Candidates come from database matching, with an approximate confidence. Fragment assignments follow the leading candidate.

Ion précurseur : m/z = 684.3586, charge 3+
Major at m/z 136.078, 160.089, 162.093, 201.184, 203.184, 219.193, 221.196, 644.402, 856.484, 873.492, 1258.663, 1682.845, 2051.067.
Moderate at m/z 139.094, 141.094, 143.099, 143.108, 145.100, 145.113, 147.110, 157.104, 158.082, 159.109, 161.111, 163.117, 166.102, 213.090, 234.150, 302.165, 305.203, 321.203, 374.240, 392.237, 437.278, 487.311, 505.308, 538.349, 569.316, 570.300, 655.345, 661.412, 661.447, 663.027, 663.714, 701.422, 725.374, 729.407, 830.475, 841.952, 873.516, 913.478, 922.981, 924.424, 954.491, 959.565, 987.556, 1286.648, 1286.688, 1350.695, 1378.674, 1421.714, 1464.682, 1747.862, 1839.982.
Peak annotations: 538.349 is y(2) +SK(+304.21), 701.422 is y(3) +Y, 873.516 is b(5), 987.556 is b(6) +N, 487.311 is b(2)-H2O, 644.402 is b(3)-NH3, 856.484 is b(5)-NH3, 663.027 is prec-CH4SO^3, 2051.067 is prec, 136.078 is imm. Y
Peptide: (+304.21)-SIRPDNM(+15.99)SEYSK(+304.21) 90%
Modifications: an iTRAQ 8-plex tag on the N-terminus, oxidation on M7 and an iTRAQ 8-plex tag on K12
Precursor error: -3.6 ppm
Explained intensity: 20%
Neutral mass: 2050.054 Da

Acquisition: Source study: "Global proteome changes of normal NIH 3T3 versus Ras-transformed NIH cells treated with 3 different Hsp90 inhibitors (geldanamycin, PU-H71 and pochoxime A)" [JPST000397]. Species: Mus musculus. Experimental condition: material: cultured fibroblast cells; time: 24 h treatment; medium: DMEM with 10% fetal bovine serum; mixed in run: normal NIH-3T3 and Ras-transformed NIH-3T3 cells treated with vehicle (DMSO), geldanamycin, PU-H71 or pochoxime A. Protease used: trypsin. Measurements were performed with TripleTOF 5600 as the instrument.